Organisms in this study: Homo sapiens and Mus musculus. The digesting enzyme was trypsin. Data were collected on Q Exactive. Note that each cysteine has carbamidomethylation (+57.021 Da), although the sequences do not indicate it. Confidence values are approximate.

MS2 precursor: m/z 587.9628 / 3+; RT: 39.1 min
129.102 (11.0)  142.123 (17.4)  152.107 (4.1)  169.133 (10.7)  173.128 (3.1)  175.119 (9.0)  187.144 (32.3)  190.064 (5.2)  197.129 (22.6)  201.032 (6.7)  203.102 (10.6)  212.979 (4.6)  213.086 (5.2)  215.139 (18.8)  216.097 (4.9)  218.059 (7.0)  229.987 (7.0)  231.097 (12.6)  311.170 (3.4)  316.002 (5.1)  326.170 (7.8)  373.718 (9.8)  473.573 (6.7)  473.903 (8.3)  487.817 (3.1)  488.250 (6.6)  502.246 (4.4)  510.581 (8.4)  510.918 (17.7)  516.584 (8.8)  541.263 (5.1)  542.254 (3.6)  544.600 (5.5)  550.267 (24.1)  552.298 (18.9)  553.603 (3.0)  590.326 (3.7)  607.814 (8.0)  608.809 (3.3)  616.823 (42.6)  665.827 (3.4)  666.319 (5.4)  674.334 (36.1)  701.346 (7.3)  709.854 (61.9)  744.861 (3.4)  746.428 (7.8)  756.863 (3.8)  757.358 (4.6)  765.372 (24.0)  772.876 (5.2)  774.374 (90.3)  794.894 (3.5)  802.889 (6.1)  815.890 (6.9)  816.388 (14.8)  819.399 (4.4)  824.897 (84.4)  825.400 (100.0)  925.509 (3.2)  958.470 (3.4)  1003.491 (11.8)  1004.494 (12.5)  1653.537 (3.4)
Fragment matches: 175.12 (y(1)); 590.33 (y(5)); 746.43 (y(6)); 373.72 (y(6)(2+)); 488.25 (y(8)(2+)); 552.30 (y(9)(2+)); 616.82 (y(10)(2+)); 674.33 (y(11)(2+)); 709.85 (y(12)(2+)); 473.57 (y(12)(3+)); 774.37 (y(13)(2+)); 516.58 (y(13)(3+)); 824.90 (y(14)(2+)); 550.27 (y(14)(3+)); 215.14 (b(2)); 958.47 (y(8)-NH3); 607.81 (y(10)-H2O(2+)); 665.83 (y(11)-NH3(2+)); 701.35 (y(12)-NH3(2+)); 765.37 (y(13)-H2O(2+)); 815.89 (y(14)-H2O(2+)); 816.39 (y(14)-NH3(2+)); 197.13 (b(2)-H2O); 326.17 (b(3)-H2O); 187.14 (a(2)); 203.10 (internal TE-CO); 213.09 (internal TE-H2O); 231.10 (internal TE); 473.90 (y(12)(3+)+i); 825.40 (y(14)(2+)+i)
Match: ITEADEKNDRTSLNR - 0.99
Modified residues: none
Monoisotopic mass: 1760.8653 Da
Precursor error: +0.7 ppm
Share of listed intensity explained: 77%
Bond coverage: 10 of 14
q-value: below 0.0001
From protein: Large ribosomal subunit protein mL46 (MRPL46, Q9H2W6)
Taxon: Homo sapiens
Measured neutral mass: 1760.867 Da
Residues the ladder does not order: N8-D9, T11-N14